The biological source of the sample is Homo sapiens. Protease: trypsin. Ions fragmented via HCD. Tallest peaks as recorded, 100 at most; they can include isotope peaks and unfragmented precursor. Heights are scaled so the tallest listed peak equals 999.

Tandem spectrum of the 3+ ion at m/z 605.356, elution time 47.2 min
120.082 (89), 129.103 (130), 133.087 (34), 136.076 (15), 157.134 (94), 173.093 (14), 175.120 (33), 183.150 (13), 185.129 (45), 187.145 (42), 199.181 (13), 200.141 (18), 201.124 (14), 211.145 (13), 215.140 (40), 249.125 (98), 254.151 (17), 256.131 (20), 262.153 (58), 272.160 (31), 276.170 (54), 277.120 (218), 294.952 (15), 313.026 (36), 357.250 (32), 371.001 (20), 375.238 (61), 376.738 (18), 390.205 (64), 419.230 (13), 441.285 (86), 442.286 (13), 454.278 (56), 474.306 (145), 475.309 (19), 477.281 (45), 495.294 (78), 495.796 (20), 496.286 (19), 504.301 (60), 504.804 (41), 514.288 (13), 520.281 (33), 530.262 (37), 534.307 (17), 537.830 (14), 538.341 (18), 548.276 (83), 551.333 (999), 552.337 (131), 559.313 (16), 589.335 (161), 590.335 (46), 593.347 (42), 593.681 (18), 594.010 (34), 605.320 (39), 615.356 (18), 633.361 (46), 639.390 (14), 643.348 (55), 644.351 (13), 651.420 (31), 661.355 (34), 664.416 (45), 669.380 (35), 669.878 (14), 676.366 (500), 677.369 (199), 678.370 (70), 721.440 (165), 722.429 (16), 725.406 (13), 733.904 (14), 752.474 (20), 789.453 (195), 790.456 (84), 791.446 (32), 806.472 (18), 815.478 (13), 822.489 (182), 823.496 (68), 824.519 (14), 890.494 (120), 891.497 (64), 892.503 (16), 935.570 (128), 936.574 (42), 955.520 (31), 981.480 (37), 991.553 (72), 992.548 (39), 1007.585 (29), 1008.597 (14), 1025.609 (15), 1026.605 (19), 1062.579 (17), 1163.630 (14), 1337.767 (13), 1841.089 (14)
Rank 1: ALKQPLTATTLSDVLSR (firm, 99%)
Mods: none; Calculated mass: 1813.0309 Da; Cleavages seen: 14 of 16; Protein: Protein furry homolog-like (FRYL, O94915); Precursor neutral mass: 1813.046 Da
Assigned peaks:
ion	m/z
a2	157.134
y1	175.120
b2	185.129
y2	262.153
y3	375.238
b7 2+	376.738
b4	441.285
b4 13C	442.286
b9-NH3 2+	454.278
y4	474.306
y4 13C	475.309
y9 2+	496.286
b10-H2O 2+	504.301
b10-H2O 2+ 13C	504.804
b5	538.341
y5	589.335
y5 13C	590.335
b6	651.420
y6	676.366
y6 13C	677.369
y6 13C2	678.370
b7	752.474
y7	789.453
y7 13C	790.456
b8-NH3	806.472
y15 2+	815.478
y8	890.494
y8 13C	891.497
y8 13C2	892.503
y9	991.553
y9 13C	992.548
b10-H2O	1007.585
b10-H2O 13C	1008.597
b10	1025.609
b10 13C	1026.605
y10	1062.579
y11	1163.630